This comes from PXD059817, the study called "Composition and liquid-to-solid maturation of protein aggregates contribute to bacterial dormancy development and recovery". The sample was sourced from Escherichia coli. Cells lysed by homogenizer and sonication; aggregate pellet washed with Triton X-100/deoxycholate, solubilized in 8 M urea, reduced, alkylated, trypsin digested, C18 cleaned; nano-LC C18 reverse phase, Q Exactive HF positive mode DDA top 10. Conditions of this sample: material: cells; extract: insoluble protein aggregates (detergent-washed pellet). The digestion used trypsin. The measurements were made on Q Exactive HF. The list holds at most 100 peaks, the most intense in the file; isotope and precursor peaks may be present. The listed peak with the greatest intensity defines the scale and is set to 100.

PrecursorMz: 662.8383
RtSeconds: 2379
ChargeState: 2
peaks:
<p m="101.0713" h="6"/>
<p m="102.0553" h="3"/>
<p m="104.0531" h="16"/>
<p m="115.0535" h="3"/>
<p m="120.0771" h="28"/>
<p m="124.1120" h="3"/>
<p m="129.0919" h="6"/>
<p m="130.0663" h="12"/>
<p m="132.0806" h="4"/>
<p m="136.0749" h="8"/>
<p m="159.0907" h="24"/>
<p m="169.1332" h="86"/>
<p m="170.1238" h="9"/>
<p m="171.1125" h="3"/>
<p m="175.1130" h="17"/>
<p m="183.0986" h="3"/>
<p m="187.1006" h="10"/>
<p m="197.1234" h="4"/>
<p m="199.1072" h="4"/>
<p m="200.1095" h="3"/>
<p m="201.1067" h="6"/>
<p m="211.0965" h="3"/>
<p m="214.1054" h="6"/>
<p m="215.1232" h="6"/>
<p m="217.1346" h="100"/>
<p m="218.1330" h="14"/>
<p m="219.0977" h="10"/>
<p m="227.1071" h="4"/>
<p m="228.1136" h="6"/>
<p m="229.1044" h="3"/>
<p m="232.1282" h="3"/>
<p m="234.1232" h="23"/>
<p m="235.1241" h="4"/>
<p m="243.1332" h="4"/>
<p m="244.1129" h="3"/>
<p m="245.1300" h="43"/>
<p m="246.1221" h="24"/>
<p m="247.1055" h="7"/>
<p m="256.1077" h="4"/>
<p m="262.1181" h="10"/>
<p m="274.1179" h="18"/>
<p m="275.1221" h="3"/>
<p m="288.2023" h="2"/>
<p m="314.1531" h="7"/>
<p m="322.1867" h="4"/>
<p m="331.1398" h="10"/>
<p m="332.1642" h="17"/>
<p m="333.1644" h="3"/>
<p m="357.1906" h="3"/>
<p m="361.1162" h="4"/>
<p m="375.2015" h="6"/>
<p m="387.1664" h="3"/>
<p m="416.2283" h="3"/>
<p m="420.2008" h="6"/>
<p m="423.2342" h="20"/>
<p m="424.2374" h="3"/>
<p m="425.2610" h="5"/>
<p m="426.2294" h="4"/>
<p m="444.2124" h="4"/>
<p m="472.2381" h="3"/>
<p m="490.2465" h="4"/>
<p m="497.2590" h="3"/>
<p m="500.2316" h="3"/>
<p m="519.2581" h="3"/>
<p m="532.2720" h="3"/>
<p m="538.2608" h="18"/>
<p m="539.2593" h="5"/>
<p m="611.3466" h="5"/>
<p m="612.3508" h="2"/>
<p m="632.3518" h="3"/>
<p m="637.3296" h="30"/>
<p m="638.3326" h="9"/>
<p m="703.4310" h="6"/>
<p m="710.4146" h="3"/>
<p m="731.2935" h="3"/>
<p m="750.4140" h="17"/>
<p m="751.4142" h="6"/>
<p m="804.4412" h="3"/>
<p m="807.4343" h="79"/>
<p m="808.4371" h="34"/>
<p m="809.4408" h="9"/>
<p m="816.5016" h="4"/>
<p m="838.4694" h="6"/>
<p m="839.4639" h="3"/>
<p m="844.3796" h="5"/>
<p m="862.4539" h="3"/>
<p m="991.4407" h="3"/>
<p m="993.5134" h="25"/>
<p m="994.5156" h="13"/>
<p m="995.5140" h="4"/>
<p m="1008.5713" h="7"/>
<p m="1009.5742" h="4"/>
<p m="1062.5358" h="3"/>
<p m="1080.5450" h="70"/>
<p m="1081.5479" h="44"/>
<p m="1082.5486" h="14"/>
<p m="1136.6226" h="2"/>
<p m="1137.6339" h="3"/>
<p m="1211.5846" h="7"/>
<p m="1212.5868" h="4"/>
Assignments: 322.1867 (y2 +FR), 423.2342 (y3 +T), 538.2608 (y4 +D), 637.3296 (y5 +V), 750.4140 (y6 +L), 807.4343 (y7 +G), 993.5134 (y8 +W), 497.2590 (y8++), 1080.5450 (y9 +S), 1211.5846 (y10 +M), 245.1300 (b2 +LM), 332.1642 (b3 +S), 1062.5358 (y9-H2O), 314.1531 (b3-H2O), 500.2316 (b4-H2O), 217.1346 (a2), 171.1125 (internal GL), 246.1221 (internal SW-CO), 256.1077 (internal SW-H2O), 274.1179 (internal SW), 331.1398 (internal SWG), 357.1906 (internal WGL), 104.0531 (immonium M), 159.0907 (immonium W), 275.1221 (internal SW isotope), 333.1644 (b3 isotope), 424.2374 (y3 isotope), 539.2593 (y4 isotope), 638.3326 (y5 isotope), 751.4142 (y6 isotope), 808.4371 (y7 isotope), 809.4408 (y7 2nd isotope), 994.5156 (y8 isotope), 995.5140 (y8 2nd isotope), 1081.5479 (y9 isotope), 1082.5486 (y9 2nd isotope), 1212.5868 (y10 isotope)
Rank 1: LMSWGLVDTFR - 99%
Molecular formula: C61H93N15O16S; Calculated monoisotopic mass: 1323.6645 Da; Bond coverage: 9 of 10; Source protein: Exodeoxyribonuclease III (xthA, P09030); Protein's organism: Escherichia coli; Observed mass: 1323.662 Da; Order not fixed by the main ion series: F10-R11